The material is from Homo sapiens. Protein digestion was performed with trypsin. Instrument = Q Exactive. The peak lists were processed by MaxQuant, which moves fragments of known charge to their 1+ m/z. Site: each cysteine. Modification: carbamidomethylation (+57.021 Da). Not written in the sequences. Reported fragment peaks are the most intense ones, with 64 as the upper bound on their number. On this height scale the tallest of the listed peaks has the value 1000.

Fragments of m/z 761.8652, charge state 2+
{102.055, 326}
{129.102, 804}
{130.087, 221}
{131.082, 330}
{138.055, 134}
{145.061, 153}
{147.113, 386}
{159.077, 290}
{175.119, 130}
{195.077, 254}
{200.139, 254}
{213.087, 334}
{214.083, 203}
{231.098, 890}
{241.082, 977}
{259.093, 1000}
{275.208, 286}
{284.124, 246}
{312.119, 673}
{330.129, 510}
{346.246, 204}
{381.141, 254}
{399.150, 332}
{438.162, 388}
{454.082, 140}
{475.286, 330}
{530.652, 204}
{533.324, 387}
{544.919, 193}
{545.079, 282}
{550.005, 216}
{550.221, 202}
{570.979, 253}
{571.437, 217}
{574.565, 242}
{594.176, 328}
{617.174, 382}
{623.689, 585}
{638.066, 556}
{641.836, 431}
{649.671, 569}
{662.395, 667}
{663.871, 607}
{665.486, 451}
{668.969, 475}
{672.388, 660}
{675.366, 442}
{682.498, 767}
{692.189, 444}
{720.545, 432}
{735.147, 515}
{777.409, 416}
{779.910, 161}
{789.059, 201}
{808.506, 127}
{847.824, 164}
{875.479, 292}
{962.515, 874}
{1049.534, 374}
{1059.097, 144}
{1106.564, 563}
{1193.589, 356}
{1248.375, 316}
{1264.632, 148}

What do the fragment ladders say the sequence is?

Neutral precursor mass: 1521.716 Da, from m/z 761.8652 at charge 2+.

y series, C-terminal residue first, counted from water plus a proton (19.018):
y1 147.113: +128.095 = K
y2 275.208: +128.095 = K
y3 346.246: +71.038 = A
y4 475.286: +129.040 = E
y6 675.366: +200.080 = a gap, perhaps A + E
y8 875.479: +200.113 = a gap, perhaps L/I + S, or T + V
y9 962.515: +87.036 = S
y10 1049.534: +87.019 = S
y11 1106.564: +57.030 = G
y12 1193.589: +87.025 = S
y13 1264.632: +71.043 = A
Difference between MH+ and the last y ion: 258.09 = maybe E + E

b series | from N-terminus | start H+ (1.007):
b2 259.093: +258.086 = maybe E + E
b3 330.129: +71.036 = A

Combined: <258.086>ASGSS<200.113><200.080>EAKK. These steps give only the mass of each gap.

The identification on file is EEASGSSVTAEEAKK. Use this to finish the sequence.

258.086 Da is EE, whose residues add up to 258.085.
200.113 Da is VT, whose residues add up to 200.116.
200.080 Da is AE, whose residues add up to 200.080.
Total: 1521.716 Da calculated, 1521.716 Da from the precursor.

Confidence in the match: 99%
Explained peaks: y1 (147.113) | y2 (275.208) | y3 (346.246) | y4 (475.286) | y6 (675.366) | y8 (875.479) | y9 (962.515) | y10 (1049.534) | y11 (1106.564) | y12 (1193.589) | y13 (1264.632) | b2 (259.093) | b3 (330.129) | y1-H2O (129.102) | y1-NH3 (130.087) | b2-H2O (241.082) | b3-H2O (312.119) | b4-H2O (399.150) | a1 (102.055) | a2 (231.098)